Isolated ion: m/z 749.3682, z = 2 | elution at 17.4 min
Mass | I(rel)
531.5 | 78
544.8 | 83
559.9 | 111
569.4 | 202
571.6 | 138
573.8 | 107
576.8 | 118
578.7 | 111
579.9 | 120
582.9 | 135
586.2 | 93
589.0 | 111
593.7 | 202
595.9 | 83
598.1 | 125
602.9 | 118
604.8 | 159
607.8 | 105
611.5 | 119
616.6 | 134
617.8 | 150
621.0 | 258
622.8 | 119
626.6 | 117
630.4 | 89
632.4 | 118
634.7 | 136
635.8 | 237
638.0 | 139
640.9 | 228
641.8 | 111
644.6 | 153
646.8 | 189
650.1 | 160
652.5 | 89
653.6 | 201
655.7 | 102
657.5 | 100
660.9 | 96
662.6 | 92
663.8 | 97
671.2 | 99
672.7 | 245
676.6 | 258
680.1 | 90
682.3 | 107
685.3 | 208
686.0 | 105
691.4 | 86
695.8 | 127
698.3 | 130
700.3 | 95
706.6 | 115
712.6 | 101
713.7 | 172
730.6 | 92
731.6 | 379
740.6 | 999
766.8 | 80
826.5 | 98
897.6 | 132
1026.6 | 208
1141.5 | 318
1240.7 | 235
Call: EKVDEAQEHREK (confidence 0.99)
Elemental formula: C61H100N20O24
Precursor error: -0.1 ppm
Measured neutral mass: 1496.722 Da
Order not fixed by the main ion series: E1-K2, H9-K12
Peak assignments: y4 (569.4), y5 (698.3), y6 (826.5), y7 (897.6), y8 (1026.6), y9 (1141.5), y10 (1240.7), p-H2O++ (740.6)

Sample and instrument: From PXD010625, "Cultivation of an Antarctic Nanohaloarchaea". Sample details: run type: fraction series; organism: Candidatus Nanohaloarchaeum antarcticus with Halorubrum lacusprofundi (enrichment co-culture); material: cells (whole cell protein extract); extract: SDS-PAGE gel slice, in-gel trypsin digest; fraction: gel slice below 52 kDa. enzyme=trypsin. Instrument | Orbitrap Fusion Lumos. Fragment tolerance: 0.5 m/z.